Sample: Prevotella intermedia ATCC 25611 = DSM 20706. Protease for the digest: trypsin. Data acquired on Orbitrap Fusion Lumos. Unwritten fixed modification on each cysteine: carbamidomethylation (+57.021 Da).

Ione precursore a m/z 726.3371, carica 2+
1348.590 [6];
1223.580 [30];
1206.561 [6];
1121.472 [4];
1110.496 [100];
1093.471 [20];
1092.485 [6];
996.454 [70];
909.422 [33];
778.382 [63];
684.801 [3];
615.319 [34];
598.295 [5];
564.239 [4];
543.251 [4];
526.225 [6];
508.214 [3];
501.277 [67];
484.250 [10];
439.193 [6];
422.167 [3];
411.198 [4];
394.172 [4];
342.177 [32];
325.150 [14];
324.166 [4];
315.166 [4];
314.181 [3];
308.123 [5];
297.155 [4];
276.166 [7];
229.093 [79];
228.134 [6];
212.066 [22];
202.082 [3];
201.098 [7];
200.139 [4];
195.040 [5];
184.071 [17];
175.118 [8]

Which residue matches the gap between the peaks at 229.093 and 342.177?
gap=113.084; residue=leucine or isoleucine (L/I); residue mass=113.084

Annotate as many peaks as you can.
y1 +R at 175.118, y2 +T at 276.166, y4 +PQ at 501.277, y5 +N at 615.319, y6 +Y at 778.382, y7 +M at 909.422, y8 +S at 996.454, y9 +N at 1110.496, y10 +L at 1223.580, b2 +NN at 229.093, b3 +L at 342.177, b5 +NS at 543.251, y4-NH3 at 484.250, y5-NH3 at 598.295, y9-H2O at 1092.485, y9-NH3 at 1093.471, y10-NH3 at 1206.561, b2-NH3 at 212.066, b3-H2O at 324.166, b3-NH3 at 325.150, b4-NH3 at 439.193, b5-NH3 at 526.225, a2 at 201.098, a3 at 314.181, NS-H2O internal at 184.071, NL-CO internal at 200.139, NS internal at 202.082, NL internal at 228.134, LNS-H2O internal at 297.155, LNS internal at 315.166

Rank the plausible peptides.
NNLNSMYNPQTR (very strong, 99%)

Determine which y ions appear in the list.
y1, y2, y4, y5, y6, y7, y8, y9 and y10.

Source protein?
Kinase (CTM50_11240, A0A2D3NFS9), residues 393 to 404 (not unique: other genes encoding it, 12).

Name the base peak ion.
m/z 1110.496 = y9; the last 9 residues (NSMYNPQTR), charge 1+.